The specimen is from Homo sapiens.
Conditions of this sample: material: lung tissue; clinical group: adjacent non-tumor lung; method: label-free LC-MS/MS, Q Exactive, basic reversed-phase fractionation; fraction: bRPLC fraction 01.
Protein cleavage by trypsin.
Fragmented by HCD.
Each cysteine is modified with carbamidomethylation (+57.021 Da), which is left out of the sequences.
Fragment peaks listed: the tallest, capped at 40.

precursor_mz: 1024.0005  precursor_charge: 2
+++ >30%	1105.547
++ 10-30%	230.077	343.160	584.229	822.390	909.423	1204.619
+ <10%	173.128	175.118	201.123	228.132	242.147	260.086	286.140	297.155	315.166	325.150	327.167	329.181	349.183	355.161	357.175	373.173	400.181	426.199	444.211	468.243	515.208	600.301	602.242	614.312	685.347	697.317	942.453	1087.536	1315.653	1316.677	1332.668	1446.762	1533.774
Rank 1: [Carbamyl]-DALGDSLQVPVSPSSTTSSR
Est. probability: 99%
Runners-up: none
Chemical formula: C83H139N25O35; Theoretical neutral mass: 2045.9865 Da; Error: -0.0 ppm; Intensity explained: 91%; From protein: PALM2-AKAP2 fusion protein (PALM2AKAP2, Q9Y2D5); Position in protein: 372-391; Protein's organism: Homo sapiens
Identified fragments:
ion	m/z
int. SL-CO	173.128
y1	175.118
int. SL	201.123
int. QV	228.132
b2	230.077
int. LQ	242.147
int. GDS	260.086
int. LGD	286.140
a3	315.166
b3-H2O	325.150
int. SLQ	329.181
b3	343.160
y3	349.183
int. ALGD	357.175
int. LGDS	373.173
b4	400.181
int. DSLQ	444.211
int. PVSPS	468.243
b5	515.208
b6-H2O	584.229
b6	602.242
b7-H2O	697.317
y8	822.390
y9	909.423
b9	942.453
y11-H2O	1087.536
y11	1105.547
y12	1204.619
y13-NH3	1315.653
y13	1332.668